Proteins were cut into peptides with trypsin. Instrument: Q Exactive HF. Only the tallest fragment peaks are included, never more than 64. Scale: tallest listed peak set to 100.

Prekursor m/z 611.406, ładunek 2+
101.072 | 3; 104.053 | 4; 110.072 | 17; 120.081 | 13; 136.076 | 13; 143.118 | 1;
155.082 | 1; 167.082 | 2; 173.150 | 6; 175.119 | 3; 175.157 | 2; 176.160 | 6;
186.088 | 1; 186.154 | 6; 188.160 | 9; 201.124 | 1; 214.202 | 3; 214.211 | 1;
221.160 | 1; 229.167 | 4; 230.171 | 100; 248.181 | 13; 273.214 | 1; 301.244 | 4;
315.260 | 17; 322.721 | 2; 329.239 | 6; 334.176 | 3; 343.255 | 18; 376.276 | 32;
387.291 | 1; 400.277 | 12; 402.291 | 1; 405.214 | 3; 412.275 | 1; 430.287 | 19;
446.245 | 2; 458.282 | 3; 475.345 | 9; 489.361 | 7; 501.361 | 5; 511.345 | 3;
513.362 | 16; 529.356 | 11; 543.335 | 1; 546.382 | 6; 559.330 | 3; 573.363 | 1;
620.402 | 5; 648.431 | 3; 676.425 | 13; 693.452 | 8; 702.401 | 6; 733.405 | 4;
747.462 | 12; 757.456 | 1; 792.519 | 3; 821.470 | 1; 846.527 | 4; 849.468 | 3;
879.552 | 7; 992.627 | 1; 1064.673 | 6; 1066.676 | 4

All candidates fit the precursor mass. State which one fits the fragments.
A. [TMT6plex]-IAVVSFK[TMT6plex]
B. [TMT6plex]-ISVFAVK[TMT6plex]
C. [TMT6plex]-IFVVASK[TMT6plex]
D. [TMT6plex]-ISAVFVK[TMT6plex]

B - [TMT6plex]-ISVFAVK[TMT6plex]. Matched b and y ion counts: 5 for A, 12 for B, 4 for C and 8 for D.

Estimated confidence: 99%
Ions assigned: 120.081 is immonium F | 230.171 is cleaved tag | 315.260 is a1 | 334.176 is internal SVF | 343.255 is b1 | 376.276 is y1 | 402.291 is a2 | 405.214 is internal SVFA | 412.275 is b2-18 | 430.287 is b2 | 475.345 is y2 | 501.361 is a3 | 511.345 is b3-18 | 529.356 is b3 | 546.382 is y3 | 648.431 is a4 | 676.425 is b4 | 693.452 is y4 | 747.462 is b5 | 792.519 is y5 | 846.527 is b6 | 879.552 is y6